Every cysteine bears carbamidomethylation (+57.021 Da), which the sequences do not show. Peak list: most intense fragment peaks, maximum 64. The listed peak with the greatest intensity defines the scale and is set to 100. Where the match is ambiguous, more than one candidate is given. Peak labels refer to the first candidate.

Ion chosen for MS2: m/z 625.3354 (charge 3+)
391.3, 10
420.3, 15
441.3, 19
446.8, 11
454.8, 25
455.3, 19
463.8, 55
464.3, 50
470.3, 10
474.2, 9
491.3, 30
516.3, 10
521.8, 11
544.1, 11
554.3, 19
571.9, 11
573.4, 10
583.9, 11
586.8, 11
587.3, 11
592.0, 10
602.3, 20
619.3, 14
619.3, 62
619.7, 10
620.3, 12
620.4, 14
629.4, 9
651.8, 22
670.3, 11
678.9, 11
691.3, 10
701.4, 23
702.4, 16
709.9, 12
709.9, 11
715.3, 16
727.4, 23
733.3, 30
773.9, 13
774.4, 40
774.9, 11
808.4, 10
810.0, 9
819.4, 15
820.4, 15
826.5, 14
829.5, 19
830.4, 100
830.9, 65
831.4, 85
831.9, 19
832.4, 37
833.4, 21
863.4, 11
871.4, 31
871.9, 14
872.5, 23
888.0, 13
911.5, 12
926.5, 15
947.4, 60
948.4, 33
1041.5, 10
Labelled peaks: y3 +CKY 470.3, y5 +LS 670.3, y9^2 586.8, b10 1041.5, y13^2 or b14-H2O^2 773.9, precursor-H2O^3 619.3
Proposed peptides:
1. ILTESSAILIYLSCKY, leaning
2. HAAPEITLDPLEIVGGEI, doubtful

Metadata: The sample analysed here came from Homo sapiens. The sample: material: neural retina; clinical group: healthy (no visual impairment). Protease: chymotrypsin. Spectrometer: timsTOF Pro 2. Fragment masses are of low resolution, good to about 0.5 m/z.